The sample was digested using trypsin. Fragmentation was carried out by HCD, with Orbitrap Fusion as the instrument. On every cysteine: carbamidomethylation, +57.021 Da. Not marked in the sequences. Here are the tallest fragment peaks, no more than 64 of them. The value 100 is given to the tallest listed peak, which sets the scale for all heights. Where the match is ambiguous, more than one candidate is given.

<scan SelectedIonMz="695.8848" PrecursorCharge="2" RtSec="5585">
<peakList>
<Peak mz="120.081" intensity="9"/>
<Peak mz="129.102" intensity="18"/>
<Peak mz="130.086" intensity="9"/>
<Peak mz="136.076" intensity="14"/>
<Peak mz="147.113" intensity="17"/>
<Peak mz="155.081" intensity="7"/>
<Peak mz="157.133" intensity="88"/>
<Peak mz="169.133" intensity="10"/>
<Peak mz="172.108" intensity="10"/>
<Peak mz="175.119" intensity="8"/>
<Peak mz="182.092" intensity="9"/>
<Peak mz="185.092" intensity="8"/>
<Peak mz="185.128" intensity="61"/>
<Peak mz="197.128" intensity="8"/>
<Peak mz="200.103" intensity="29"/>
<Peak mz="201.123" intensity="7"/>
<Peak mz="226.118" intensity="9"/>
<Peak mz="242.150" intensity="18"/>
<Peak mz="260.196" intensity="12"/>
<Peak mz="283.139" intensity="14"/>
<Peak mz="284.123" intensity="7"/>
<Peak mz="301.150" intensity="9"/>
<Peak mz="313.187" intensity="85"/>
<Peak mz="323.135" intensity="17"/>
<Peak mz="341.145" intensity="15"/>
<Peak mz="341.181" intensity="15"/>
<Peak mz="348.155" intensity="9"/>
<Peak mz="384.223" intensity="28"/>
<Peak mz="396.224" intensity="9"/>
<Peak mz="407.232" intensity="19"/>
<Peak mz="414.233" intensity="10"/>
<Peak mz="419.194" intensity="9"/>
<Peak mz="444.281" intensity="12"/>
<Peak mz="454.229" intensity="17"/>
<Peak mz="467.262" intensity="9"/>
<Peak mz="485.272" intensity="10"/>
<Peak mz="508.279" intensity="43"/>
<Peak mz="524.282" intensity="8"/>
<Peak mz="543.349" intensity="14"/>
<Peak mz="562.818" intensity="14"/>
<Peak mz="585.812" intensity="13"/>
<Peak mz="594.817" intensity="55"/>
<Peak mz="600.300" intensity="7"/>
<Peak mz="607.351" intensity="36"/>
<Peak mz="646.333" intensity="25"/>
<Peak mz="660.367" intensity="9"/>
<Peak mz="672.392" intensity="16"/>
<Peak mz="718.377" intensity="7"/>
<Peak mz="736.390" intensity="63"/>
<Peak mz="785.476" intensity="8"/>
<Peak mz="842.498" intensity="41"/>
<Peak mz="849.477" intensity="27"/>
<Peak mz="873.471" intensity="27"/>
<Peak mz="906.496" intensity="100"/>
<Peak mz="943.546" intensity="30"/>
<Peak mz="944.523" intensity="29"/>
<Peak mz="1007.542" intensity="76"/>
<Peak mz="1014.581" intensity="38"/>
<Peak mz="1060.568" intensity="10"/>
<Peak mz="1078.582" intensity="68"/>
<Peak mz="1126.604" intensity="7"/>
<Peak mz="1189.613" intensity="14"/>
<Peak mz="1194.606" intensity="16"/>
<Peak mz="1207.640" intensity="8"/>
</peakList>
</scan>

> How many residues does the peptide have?
13 residues.

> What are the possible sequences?
- ALQATGLEVTM[Oxidation]IK, 99%

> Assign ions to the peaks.
y1-H2O	129.102
y1-NH3	130.086
y1	147.113
a2	157.133
internal QA-CO	172.108
b2	185.128
internal QA	200.103
internal VT	201.123
internal LQ	242.150
y2	260.196
internal QAT-H2O	283.139
internal QAT	301.150
b3	313.187
b4	384.223
y3	407.232
internal LQAT	414.233
y4-CH4SO	444.281
b5-H2O	467.262
b5	485.272
y4	508.279
b6-H2O	524.282
y5-CH4SO	543.349
y11-H2O²⁺	594.817
y5	607.351
y12²⁺	660.367
y6-CH4SO	672.392
y6-H2O	718.377
y6	736.390
y7-CH4SO	785.476
y8-CH4SO	842.498
y7	849.477
y8	906.496
y9-CH4SO	943.546
y9	1007.542
y10-CH4SO	1014.581
y10-H2O	1060.568
y10	1078.582
y11-NH3	1189.613

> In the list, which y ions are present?
y1, y2, y3, y4, y5, y6, y7, y8, y9, y10 and y12.

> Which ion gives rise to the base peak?
At m/z 906.496 the ion is y8, which denotes the last 8 residues (GLEVTMIK), charge 1+.